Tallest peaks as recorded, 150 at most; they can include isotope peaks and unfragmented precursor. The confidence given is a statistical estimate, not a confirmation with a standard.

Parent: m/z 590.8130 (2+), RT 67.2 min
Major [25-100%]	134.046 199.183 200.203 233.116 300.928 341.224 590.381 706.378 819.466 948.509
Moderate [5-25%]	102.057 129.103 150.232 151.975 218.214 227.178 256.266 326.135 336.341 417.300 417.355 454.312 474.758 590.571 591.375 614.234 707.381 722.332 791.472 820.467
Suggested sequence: ILNLLDIEVD and an aluminium ion in place of three protons (+23.958 Da), position not fixed by the fragments (probable)
Neutral mass: 1179.611 Da
Peak labels: 134.046: y1, 233.116: y2, 614.234: y5, 227.178: b2, 341.224: b3, 454.312: b4, 706.378: b6, 819.466: b7, 948.509: b8, 199.183: a2, 791.472: a7, 102.057: E immonium, 707.381: b6 M+1, 820.467: b7 M+1

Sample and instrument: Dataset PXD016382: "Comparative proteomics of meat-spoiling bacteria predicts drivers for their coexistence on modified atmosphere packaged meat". Sample details: material: bacterial cells; medium: meat simulation medium; time: exponential growth phase. The protease used was trypsin. Fragmentation was carried out by HCD, with Q Exactive HF-X as the instrument.